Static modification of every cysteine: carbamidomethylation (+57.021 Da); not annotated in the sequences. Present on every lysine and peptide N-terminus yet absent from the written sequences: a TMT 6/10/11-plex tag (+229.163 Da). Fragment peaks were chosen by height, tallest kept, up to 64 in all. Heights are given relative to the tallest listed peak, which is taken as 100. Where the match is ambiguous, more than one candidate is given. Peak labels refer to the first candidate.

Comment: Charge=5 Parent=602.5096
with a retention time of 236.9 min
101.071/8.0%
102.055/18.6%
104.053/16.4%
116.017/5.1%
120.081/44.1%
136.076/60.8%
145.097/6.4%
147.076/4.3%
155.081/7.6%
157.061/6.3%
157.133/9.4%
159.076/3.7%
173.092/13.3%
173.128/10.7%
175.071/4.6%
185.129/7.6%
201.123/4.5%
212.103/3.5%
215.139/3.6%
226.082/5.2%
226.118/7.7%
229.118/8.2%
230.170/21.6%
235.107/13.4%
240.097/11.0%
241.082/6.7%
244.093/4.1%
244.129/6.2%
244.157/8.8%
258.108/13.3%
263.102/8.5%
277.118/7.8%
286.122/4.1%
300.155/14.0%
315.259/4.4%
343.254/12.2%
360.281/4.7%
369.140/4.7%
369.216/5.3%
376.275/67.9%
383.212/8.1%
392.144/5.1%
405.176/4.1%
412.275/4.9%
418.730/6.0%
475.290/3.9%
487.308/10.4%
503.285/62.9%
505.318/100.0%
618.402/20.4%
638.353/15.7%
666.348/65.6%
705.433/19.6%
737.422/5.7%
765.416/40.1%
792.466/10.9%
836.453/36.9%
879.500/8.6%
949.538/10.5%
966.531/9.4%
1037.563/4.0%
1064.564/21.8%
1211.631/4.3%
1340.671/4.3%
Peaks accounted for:
y1 +K	376.275
y2 +E	505.318
y3 +L	618.402
y4 +S	705.433
y5 +S	792.466
y6 +S	879.500
y7 +S	966.531
y8 +A	1037.563
b1 +L	343.254
b2 +C	503.285
b3 +Y	666.348
b4 +V	765.416
b5 +A	836.453
b6 +L	949.538
b7 +D	1064.564
b8 +F	1211.631
b9 +E	1340.671
y2-H2O	487.308
y2-H2O^2	244.157
a1	315.259
a2	475.290
a3	638.353
a4	737.422
int AT-CO	145.097
int SS-CO	147.076
int AT-H2O	155.081
int SS-H2O	157.061
int AL-CO	157.133
int AS	159.076
int AT	173.092
int SL-CO	173.128
int SS	175.071
int AL	185.129
int SL	201.123
int ATA-H2O	226.118
int LD	229.118
int DF-CO	235.107
int EQ-H2O	240.097
int ATA	244.129
int EQ	258.108
int DF	263.102
int FE	277.118
int ALD	300.155
int DFE	392.144
int FEQ	405.176
imm(Q)	101.071
imm(E)	102.055
imm(M)	104.053
imm(F)	120.081
imm(Y)	136.076
intact tag	230.170
Shortlist:
  LCYVALDFEQEMATAASSSSLEK: near certain, 99%
Modified residues: only the fixed ones | Formula: C125[13C]8H212N28[15N]2O44S2 | Cleavages seen: 17 of 22 | Order not fixed by the main ion series: Q10-A15

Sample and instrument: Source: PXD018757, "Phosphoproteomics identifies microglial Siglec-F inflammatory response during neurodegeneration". Species: Mus musculus. The sample: method: TMT labelled, phosphopeptide enrichment, LC-MS/MS. Enzymatic digestion was performed using trypsin. Fragmented using HCD.